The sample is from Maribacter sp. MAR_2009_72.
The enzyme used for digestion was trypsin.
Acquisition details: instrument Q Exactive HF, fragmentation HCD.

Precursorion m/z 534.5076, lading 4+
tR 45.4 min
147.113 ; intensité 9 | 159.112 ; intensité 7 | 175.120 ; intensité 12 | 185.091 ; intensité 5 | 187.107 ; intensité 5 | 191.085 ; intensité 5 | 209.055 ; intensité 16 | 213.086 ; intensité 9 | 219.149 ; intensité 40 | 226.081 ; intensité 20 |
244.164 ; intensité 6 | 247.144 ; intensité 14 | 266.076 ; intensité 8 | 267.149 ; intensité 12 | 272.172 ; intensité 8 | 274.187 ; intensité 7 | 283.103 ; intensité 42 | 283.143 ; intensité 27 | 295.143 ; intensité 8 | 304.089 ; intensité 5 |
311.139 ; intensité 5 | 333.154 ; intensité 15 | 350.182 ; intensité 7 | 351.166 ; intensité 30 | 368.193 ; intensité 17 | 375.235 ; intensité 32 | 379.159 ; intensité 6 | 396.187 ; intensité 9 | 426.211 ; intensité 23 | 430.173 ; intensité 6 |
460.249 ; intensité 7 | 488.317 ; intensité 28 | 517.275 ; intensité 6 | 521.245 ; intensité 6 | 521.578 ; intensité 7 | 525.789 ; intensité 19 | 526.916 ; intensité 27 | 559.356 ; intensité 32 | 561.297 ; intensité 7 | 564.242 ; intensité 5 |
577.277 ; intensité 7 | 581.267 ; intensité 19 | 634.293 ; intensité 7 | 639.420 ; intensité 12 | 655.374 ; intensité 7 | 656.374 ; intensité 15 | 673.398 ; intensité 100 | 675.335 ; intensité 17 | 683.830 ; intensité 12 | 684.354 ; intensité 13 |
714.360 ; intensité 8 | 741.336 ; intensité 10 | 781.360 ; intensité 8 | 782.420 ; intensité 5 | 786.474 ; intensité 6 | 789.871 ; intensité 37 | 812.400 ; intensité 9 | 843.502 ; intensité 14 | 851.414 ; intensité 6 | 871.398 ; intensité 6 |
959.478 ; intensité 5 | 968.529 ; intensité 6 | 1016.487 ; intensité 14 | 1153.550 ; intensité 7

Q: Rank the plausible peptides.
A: VFFYPDVNHGFHNTSTPR - firm

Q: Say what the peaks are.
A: 175.120 -> y1, 219.149 -> a2, 247.144 -> b2, 272.172 -> y2, 460.249 -> y4, 526.916 -> y14^3, 561.297 -> y5, 577.277 -> y10^2, 581.267 -> y15^3, 634.293 -> y11^2, 675.335 -> y6, 683.830 -> y12^2, 741.336 -> y13^2, 781.360 -> y14-17^2, 789.871 -> y14^2, 812.400 -> y7, 871.398 -> y15^2, 959.478 -> y8, 1016.487 -> y9, 1153.550 -> y10